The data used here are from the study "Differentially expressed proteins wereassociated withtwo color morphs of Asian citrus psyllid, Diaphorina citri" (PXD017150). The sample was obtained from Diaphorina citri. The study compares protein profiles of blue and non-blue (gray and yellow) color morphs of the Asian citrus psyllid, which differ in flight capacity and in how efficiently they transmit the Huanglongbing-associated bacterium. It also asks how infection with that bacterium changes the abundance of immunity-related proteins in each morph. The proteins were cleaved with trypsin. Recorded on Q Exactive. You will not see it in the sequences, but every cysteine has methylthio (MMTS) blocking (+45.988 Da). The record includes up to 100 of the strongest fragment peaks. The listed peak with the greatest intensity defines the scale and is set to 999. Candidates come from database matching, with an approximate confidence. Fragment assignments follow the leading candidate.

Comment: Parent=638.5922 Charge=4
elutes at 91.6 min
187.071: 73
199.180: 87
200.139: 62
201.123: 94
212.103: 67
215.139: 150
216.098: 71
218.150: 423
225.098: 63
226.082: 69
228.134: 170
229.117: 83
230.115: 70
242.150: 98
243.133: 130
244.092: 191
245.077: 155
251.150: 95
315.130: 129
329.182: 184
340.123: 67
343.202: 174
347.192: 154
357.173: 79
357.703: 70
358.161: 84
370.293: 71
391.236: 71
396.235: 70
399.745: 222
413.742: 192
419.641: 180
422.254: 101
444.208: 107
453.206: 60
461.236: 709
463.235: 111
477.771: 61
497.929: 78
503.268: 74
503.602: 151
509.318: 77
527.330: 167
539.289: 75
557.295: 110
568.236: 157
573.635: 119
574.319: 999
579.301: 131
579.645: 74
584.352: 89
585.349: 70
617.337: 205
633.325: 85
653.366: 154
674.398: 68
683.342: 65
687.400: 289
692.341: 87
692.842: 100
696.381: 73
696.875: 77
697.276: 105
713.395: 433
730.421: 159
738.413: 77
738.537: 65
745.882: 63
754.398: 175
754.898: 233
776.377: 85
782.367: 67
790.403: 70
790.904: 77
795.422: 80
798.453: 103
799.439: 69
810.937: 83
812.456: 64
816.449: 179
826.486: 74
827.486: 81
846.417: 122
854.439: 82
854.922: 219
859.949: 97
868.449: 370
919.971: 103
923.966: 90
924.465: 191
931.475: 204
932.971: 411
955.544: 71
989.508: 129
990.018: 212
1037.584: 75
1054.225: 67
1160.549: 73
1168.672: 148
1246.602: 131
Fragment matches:
187.071  EG internal
200.139  y2-H2O
201.123  y2-NH3
212.103  QT-H2O internal
215.139  TL internal
216.098  NE-CO internal
218.150  y2
225.098  HS internal
226.082  NE-H2O internal
228.134  LN internal
229.117  DL internal
230.115  QT internal
242.150  LQ internal
243.133  LE internal
244.092  NE internal
245.077  DE internal
251.150  LH internal
315.130  NEA internal
329.182  y3-H2O
340.123  HSD internal
347.192  y3
358.161  LDE internal
370.293  a3
413.742  b7^2
444.208  y4-NH3
453.206  LHSD internal
461.236  y4
477.771  b8^2
503.268  b13^3
509.318  b4-H2O
527.330  b4
557.295  y5-NH3
574.319  y5
579.301  b15^3
584.352  b5
653.366  b11^2
683.342  y12-H2O^2
687.400  y6
692.341  y12^2
692.842  y12^2 iso1
696.875  b12^2
713.395  b6
745.882  b13-NH3^2
754.398  b13^2
754.898  b13^2 iso1
790.403  y14-H2O^2
790.904  y14-NH3^2
810.937  b14^2
816.449  y7
826.486  b7
854.439  y15-H2O^2
854.922  y15-NH3^2
859.949  b15-NH3^2
868.449  b15^2
919.971  y16^2
923.966  b16-H2O^2
924.465  b16-NH3^2
931.475  y8
932.971  b16^2
989.508  b17^2
990.018  b17^2 iso1
1037.584  b9-H2O
1168.672  b10
1246.602  y11
Ranking:
- RKLEGELQTLHSDLDELLNEAK: 0.99
PTMs: none | Mass error: +4.2 ppm | Bonds covered: 16 of 21 | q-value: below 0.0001 | Protein: Myosin heavy chain, muscle-like (LOC103512418, A0A3Q0IZQ4) | Species: Diaphorina citri | Neutral mass: 2550.340 Da | Order taken from the database: R1-E4, T9-L10, A21-K22